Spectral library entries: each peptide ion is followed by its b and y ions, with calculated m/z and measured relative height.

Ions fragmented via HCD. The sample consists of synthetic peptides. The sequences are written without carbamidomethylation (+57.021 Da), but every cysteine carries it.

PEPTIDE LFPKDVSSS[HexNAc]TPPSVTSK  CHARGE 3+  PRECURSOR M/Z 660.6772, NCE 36
147.113 8.00 y1+
234.145 6.00 y2+
261.160 18.01 b2+
335.193 13.00 y3+
358.203 9.00 y7++
434.261 2.00 y4+
521.293 3.00 y5+
601.334 3.00 b5+
618.346 24.00 y6+
700.403 2.00 b6+
715.398 100.00 y7+
816.446 12.00 y8+

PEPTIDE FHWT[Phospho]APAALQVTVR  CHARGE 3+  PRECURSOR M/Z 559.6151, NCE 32
175.119 21.00 y1+
274.187 6.00 y2+
285.135 10.00 b2+
375.235 40.99 y3+
471.214 13.00 b3+
474.303 79.00 y4+
477.790 6.00 y9++
602.362 100.00 y5+
715.446 32.01 y6+
723.265 30.00 b5+
786.483 18.99 y7+
857.520 10.00 y8+
891.355 25.00 b7+
962.392 31.01 b8+
1075.476 4.00 b9+

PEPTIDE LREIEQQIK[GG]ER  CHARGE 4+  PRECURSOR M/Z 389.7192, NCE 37
175.119 97.02 y1+
200.121 4.00 b3++
270.192 42.99 b2+
304.162 83.01 y2+
385.214 21.00 b6++
399.235 100.00 b3+
449.243 18.99 b7++
512.319 52.00 b4+
546.299 79.98 y3+
641.362 45.00 b5+
659.383 36.01 y4+
769.420 15.00 b6+
787.442 12.00 y5+

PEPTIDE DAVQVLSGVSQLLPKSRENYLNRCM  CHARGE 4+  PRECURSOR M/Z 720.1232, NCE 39
150.058 28.00 y1+
187.071 43.99 b2+
286.140 34.01 b3+
310.089 15.00 y2+
414.198 15.00 b4+
513.267 8.00 b5+
523.254 4.00 y12+++
670.340 9.00 y16+++
671.803 6.00 y10++
722.370 4.00 y18+++
735.851 6.00 y11++
751.381 7.00 y19+++
784.377 100.00 y12++
840.919 41.99 y13++
856.380 3.00 y6+
897.461 37.99 y14++
961.490 18.99 y15++
970.423 4.00 y7+
1005.006 64.01 y16++
1054.541 5.00 y17++
1083.051 14.00 y18++
1126.567 35.01 y19++
1183.109 15.00 y20++
1232.644 3.00 y21++

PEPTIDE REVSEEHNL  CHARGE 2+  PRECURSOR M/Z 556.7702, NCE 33
246.145 10.00 y2+
286.151 2.00 b2+
383.204 7.00 y3+
385.219 3.00 b3+
434.201 72.02 b7++
472.251 2.00 b4+
491.223 54.00 b8++
512.246 3.00 y4+
601.294 22.00 b5+
730.337 100.00 b6+
867.396 22.00 b7+

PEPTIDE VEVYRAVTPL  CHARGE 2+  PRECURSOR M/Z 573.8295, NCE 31
229.118 24.00 b2+
229.155 100.00 y2+
328.187 3.00 b3+
330.202 11.00 y3+
359.698 2.00 b6++
647.351 3.00 b5+
656.409 3.00 y6+
718.388 6.00 b6+
817.457 15.00 b7+
819.472 13.00 y7+
918.504 72.02 b8+
1047.583 6.00 y9+

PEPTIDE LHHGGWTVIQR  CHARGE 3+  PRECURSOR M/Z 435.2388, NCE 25
175.119 7.00 y1+
208.634 8.00 y3++
251.150 10.00 b2+
251.630 1.00 b5++
258.169 7.00 y4++
303.178 26.00 y2+
308.692 3.00 y5++
344.669 15.00 b6++
388.209 6.00 b3+
395.193 27.00 b7++
416.262 100.00 y3+
444.727 10.00 b8++
445.231 6.00 b4+
501.269 1.00 b9++
502.252 6.00 b5+
515.330 58.01 y4+
527.283 5.00 y9++
595.812 5.00 y10++
616.378 28.00 y5+
688.331 13.00 b6+
789.379 10.00 b7+
888.448 5.00 b8+
916.500 2.00 y8+

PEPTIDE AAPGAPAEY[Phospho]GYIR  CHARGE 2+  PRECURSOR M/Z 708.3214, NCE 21
297.156 1.00 b4+
368.193 8.00 b5+
524.729 3.00 y8++
637.284 100.00 y11++
672.803 1.00 y12++
1048.450 14.00 y8+

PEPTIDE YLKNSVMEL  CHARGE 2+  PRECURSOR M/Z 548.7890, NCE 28
132.102 69.63 y1+
261.145 33.94 y2+
277.155 26.78 b2+
353.200 7.14 b6++
392.185 26.78 y3+
418.720 5.36 b7++
483.242 16.08 b8++
491.253 3.57 y4+
519.293 10.71 b4+
606.325 19.64 b5+
692.328 3.57 y6+
705.393 94.63 b6+
820.423 100.00 y7+
836.433 85.69 b7+
933.507 17.86 y8+
965.476 51.81 b8+

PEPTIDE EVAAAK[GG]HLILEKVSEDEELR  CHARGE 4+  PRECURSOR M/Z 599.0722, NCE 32
175.119 11.00 y1+
229.118 18.01 b2+
288.203 26.00 y2+
300.155 6.00 b3+
417.246 7.00 y3+
524.301 7.00 b9++
546.288 20.00 y4+
552.780 23.00 y9++
570.640 6.00 y14+++
617.302 14.00 y10++
651.353 17.00 y15+++
661.315 25.00 y5+
673.844 33.01 y11++
675.032 48.00 y16+++
684.367 6.00 b6+
698.711 48.00 y17+++
722.390 77.00 y18+++
730.386 32.01 y12++
755.413 7.00 y19+++
786.928 18.99 y13++
790.358 18.99 y6+
855.457 32.01 y14++
877.390 100.00 y7+
976.458 47.00 y8+
1012.045 4.00 y16++
1104.553 8.00 y9+
1233.596 6.00 y10+
1346.680 5.00 y11+

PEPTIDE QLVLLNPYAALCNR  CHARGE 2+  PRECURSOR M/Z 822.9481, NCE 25
175.119 2.00 y1+
242.150 27.00 b2+
289.162 2.00 y2+
341.218 40.99 b3+
449.193 8.00 y3+
454.302 23.00 b4+
482.737 4.00 y8++
539.759 3.00 y9++
562.277 8.00 y4+
567.386 16.00 b5+
633.314 11.00 y5+
652.843 2.00 y11++
681.429 14.00 b6+
702.377 3.00 y12++
704.351 8.00 y6+
867.414 4.00 y7+
964.467 100.00 y8+
1078.510 64.01 y9+
1083.620 1.00 b10+
1191.594 23.00 y10+
1304.678 20.00 y11+
1403.746 10.00 y12+

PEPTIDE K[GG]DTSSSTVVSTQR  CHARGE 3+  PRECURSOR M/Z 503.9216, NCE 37
175.119 15.00 y1+
230.114 3.00 b3++
303.178 6.00 y2+
358.172 9.00 b2+
404.225 18.01 y3+
459.220 5.00 b3+
491.257 95.02 y4+
590.326 100.00 y5+
633.284 11.00 b5+
689.394 22.00 y6+
720.316 6.00 b6+
790.442 5.00 y7+
821.364 14.00 b7+
877.474 2.00 y8+
920.432 5.00 b8+

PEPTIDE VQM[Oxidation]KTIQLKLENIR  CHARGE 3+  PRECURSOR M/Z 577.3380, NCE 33
175.119 26.00 y1+
228.134 48.00 b2+
288.203 3.00 y2+
322.690 2.00 y5++
375.170 5.00 b3+
386.737 14.00 y6++
402.246 17.00 y3+
423.231 2.00 b7++
443.279 5.00 y7++
503.265 2.00 b4+
507.309 6.00 y8++
531.289 42.99 y4+
563.851 10.00 y9++
600.363 2.00 b10++
604.312 4.00 b5+
614.375 28.00 y10++
644.373 100.00 y5+
664.884 1.00 b11++
678.422 37.99 y11++
717.396 6.00 b6+
751.940 45.00 y12++
772.468 38.99 y6+
815.969 5.00 y13++
845.455 5.00 b7+
885.552 23.00 y7+
958.539 4.00 b8+
1013.610 14.00 y8+
1126.694 6.00 y9+
1227.742 6.00 y10+

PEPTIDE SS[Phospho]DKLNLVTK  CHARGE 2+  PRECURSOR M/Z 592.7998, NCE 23
147.113 43.99 y1+
248.160 100.00 y2+
347.229 25.00 y3+
408.271 18.99 y7++
460.313 16.00 y4+
465.785 73.00 y8++
549.284 9.00 y9++
574.356 54.98 y5+
687.440 95.02 y6+
725.287 5.00 b6+
815.535 14.00 y7+
838.371 5.00 b7+
930.562 9.00 y8+
937.439 6.00 b8+
1038.487 4.00 b9+